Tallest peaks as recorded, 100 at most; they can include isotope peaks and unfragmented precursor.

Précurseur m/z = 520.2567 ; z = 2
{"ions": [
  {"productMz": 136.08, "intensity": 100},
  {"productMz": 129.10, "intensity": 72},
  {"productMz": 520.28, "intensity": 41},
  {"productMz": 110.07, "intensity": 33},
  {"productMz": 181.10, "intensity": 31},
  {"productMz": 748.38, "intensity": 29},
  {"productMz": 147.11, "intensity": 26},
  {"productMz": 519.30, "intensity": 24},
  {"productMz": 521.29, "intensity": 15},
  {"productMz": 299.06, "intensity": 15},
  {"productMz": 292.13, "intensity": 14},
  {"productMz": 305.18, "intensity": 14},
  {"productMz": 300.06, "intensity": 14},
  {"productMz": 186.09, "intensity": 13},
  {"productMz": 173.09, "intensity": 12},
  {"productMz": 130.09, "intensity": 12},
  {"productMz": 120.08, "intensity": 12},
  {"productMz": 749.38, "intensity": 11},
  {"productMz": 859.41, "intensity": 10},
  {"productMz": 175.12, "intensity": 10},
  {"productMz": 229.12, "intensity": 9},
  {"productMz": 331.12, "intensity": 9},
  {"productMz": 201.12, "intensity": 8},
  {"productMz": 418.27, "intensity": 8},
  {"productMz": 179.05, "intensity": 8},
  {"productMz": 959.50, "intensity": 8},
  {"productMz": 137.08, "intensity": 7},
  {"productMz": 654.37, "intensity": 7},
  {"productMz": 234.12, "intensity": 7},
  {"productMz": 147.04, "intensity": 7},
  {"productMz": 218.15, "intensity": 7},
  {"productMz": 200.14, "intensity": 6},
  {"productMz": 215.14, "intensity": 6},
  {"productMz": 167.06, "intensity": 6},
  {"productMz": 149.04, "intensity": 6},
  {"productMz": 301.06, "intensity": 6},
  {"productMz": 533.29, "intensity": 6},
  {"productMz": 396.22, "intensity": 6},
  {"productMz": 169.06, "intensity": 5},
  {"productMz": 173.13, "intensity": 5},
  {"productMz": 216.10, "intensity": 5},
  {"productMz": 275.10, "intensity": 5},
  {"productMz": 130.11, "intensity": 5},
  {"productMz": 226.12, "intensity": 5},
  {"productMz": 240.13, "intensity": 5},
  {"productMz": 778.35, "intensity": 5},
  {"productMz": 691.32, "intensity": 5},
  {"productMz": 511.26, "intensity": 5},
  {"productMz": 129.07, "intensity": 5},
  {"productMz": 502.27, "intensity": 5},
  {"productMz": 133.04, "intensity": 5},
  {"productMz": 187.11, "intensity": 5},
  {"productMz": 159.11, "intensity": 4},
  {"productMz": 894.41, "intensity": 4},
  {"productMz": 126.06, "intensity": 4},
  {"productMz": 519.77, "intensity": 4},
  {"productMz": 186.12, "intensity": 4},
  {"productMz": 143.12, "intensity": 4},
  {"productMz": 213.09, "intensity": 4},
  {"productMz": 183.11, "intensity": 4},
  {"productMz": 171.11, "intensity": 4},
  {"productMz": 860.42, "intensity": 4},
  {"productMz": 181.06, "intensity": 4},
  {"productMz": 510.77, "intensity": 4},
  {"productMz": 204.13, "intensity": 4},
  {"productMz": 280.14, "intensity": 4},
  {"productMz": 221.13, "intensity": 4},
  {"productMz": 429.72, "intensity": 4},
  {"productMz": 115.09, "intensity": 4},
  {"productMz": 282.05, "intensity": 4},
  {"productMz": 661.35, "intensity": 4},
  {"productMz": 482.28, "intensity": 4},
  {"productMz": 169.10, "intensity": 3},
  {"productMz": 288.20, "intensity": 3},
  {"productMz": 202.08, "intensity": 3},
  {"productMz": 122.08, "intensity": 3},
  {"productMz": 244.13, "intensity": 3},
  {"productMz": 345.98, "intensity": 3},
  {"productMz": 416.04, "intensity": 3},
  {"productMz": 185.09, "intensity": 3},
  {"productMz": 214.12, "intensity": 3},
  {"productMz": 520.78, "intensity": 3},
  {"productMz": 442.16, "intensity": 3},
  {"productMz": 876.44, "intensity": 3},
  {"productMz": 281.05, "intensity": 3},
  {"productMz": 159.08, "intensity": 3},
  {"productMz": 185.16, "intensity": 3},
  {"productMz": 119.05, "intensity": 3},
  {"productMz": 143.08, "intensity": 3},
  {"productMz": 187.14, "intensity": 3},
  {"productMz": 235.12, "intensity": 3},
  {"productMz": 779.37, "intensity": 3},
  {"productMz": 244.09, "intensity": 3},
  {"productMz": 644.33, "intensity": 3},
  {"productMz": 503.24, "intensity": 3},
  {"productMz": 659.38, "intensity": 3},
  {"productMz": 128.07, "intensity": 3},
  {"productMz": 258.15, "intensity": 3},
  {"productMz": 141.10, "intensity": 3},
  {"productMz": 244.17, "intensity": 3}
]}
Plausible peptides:
#1 YQSQDISAK, high, 99%
Formula: C44H70N12O17
Error: +0.6 ppm
Intensity explained: 43%
Bond coverage: 8 of 8
Order not shown by the fragments: none
Annotated peaks: 129.10 y1-H2O; 130.09 y1-NH3; 130.11 y1-H2O 13C; 136.08 imm Y; 137.08 imm Y 13C; 147.11 y1; 200.14 y2-H2O; 201.12 y2-NH3; 218.15 y2; 258.15 y5-H2O 2+; 275.10 b2-NH3; 292.13 b2; 305.18 y3; 331.12 int SQD; 418.27 y4; 429.72 y8-H2O 2+; 511.26 precursor-H2O 2+; 533.29 y5; 644.33 y6-NH3; 661.35 y6; 748.38 y7; 749.38 y7 13C; 859.41 y8-NH3; 860.42 y8-NH3 13C; 876.44 y8

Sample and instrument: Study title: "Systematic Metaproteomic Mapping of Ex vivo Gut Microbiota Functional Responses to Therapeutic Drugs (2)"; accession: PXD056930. The sample: organism: human gut metagenome; material: feces (ex vivo cultured gut microbiota). The peptides come from proteins digested with trypsin. Instrument: Orbitrap Exploris 480, HCD.